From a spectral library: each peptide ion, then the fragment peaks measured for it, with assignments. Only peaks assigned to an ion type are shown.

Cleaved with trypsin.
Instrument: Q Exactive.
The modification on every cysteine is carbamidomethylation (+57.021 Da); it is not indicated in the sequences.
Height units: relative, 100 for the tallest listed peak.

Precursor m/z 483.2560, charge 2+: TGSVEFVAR
ion 159.077: 31 b2+, ion 175.120: 90 y1+, ion 228.099: 30 b3-H2O+, ion 246.110: 16 b3+, ion 492.295: 54 y4+, ion 621.340: 100 y5+, ion 807.443: 53 y7+, ion 864.459: 25 y8+
Confidence in the match: 99%

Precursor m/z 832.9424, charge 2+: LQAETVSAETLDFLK
ion 225.125: 31 b2-NH3+, ion 242.150: 100 b2+, ion 313.186: 42 b3+, ion 442.233: 11 b4+, ion 522.288: 12 y4+, ion 767.399: 16 y14-H2O++, ion 936.495: 18 y8+, ion 1023.546: 94 y9+, ion 1122.595: 36 y10+, ion 1223.653: 46 y11+
ion 1423.724: 88 y13+, ion 1424.731: 89 y13+ M+1
Confidence in the match: 99%

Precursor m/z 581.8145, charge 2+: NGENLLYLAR
ion 84.045: 7 imm(E-H2O), ion 86.097: 79 imm(L/I), ion 87.056: 20 a1+, ion 102.056: 43 imm(E), ion 136.076: 28 imm(Y), ion 144.077: 26 a2+, ion 155.045: 6 b2-NH3+, ion 159.077: 9 int(GE-CO), ion 172.072: 100 b2+, ion 175.119: 49 y1+
ion 185.129: 7 int(LA), ion 187.072: 11 int(GE), ion 244.094: 8 int(EN), ion 246.156: 31 y2+, ion 284.087: 28 b3-NH3+, ion 301.114: 60 b3+, ion 359.240: 33 y3+, ion 398.131: 11 b4-NH3+, ion 511.213: 17 b5-NH3+, ion 522.304: 100 y4+
ion 528.240: 8 b5+, ion 635.388: 89 y5+, ion 748.471: 36 y6+, ion 862.515: 72 y7+, ion 991.558: 19 y8+
Confidence in the match: 99%

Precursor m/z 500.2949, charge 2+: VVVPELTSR
ion 171.149: 44 a2+, ion 175.120: 21 y1+, ion 199.107: 4 int(PE-CO), ion 199.144: 65 b2+, ion 227.102: 4 int(PE), ion 351.693: 7 y6++, ion 363.199: 4 y3+, ion 476.281: 24 y4+, ion 605.325: 15 y5+, ion 702.379: 100 y6+
ion 801.447: 34 y7+
Confidence in the match: 99%